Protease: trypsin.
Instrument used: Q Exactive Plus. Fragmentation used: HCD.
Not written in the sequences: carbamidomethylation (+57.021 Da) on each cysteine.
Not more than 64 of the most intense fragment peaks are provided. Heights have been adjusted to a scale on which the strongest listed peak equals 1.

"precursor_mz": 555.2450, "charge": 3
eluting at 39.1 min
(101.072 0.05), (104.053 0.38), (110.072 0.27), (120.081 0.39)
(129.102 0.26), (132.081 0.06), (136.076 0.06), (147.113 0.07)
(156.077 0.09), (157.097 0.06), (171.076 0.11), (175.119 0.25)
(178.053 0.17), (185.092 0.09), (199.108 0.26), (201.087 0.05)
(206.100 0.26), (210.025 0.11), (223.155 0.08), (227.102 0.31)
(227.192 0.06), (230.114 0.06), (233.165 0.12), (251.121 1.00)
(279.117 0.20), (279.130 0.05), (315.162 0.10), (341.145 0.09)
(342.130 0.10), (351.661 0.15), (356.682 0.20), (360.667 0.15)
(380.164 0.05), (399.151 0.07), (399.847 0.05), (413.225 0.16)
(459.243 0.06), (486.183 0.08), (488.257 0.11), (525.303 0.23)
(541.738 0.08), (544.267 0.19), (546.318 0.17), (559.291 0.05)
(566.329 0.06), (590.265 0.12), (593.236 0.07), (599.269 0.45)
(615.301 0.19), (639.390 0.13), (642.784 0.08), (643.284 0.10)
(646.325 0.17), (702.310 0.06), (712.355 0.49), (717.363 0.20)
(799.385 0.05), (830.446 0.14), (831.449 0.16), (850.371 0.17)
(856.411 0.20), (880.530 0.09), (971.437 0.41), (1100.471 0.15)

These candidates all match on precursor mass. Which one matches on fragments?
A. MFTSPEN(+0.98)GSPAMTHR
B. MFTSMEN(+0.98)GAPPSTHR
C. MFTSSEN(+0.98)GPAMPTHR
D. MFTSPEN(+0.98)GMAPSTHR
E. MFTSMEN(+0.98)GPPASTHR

A
Matched fragment ions of the b and y series: 14 for A, 6 for B, 8 for C, 10 for D and 6 for E.

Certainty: high, 99%
Assignments:
m/z 251.12: a2+
m/z 712.36: y6+
m/z 599.27: y11++
m/z 971.44: y9+
m/z 120.08: immonium F
m/z 104.05: immonium M
m/z 227.10: internal-PE
m/z 110.07: immonium H
m/z 199.11: internal-PE-CO
m/z 175.12: y1+
m/z 856.41: y8+
m/z 356.68: y6++
m/z 279.12: b2+
m/z 544.27: y4+
m/z 615.30: y5+
m/z 413.23: y3+
m/z 1100.47: y10+
m/z 590.27: y11-H2O++
m/z 643.28: y12++ isotope
m/z 342.13: internal-PEN(+0.98)
m/z 185.09: internal-SP
m/z 642.78: y12++
m/z 541.74: y10-H2O++
m/z 486.18: internal-PEN(+0.98)GS
m/z 399.15: internal-PEN(+0.98)G
m/z 157.10: internal-SP-CO
m/z 799.39: y7+
m/z 380.16: b3+